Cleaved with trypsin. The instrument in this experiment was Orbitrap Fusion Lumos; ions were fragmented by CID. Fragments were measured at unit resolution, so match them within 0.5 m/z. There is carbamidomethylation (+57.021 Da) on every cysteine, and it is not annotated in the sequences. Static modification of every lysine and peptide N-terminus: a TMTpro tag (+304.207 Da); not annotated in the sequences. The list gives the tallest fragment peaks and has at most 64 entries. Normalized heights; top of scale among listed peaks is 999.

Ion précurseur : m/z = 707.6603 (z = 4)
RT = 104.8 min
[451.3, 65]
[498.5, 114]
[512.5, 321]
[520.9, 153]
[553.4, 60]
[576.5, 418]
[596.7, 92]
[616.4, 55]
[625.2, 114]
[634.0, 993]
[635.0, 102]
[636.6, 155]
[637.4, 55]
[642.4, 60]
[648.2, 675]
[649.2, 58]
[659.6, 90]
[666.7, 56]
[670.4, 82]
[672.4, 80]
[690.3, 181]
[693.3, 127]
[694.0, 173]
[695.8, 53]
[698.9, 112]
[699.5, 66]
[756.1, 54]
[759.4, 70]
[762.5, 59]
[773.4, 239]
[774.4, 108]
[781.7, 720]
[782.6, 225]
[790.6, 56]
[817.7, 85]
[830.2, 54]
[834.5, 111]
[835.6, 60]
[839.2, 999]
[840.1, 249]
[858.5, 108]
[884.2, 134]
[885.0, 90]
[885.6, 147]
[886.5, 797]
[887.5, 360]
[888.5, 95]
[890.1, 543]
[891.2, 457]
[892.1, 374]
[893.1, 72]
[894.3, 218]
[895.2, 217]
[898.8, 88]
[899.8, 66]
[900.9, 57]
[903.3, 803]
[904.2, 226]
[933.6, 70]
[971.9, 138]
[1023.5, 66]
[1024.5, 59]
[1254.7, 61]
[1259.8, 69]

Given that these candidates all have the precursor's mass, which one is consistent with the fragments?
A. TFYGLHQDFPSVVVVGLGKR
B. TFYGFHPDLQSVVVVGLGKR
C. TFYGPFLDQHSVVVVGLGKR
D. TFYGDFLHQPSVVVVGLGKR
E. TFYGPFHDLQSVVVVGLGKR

It's A: TFYGLHQDFPSVVVVGLGKR.

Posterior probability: 99%
Peaks accounted for: y(13)++ (839.2); b(8)++ (634.0); y(14)++ (903.3); b(5) (886.5); y(12)++ (781.7); y(15)+++ (648.2); b(7)++ (576.5); b(5) M+1 (887.5); b(6)++ (512.5); b(4) (773.4); y(15)++ (971.9); y(5) (834.5); a(5) (858.5); b(4) M+1 (774.4); y(10)++ (659.6); b(13)++ (898.8); y(6) (933.6); b(6) (1023.5); y(5) M+1 (835.6); b(2) (553.4); b(10)++ (756.1)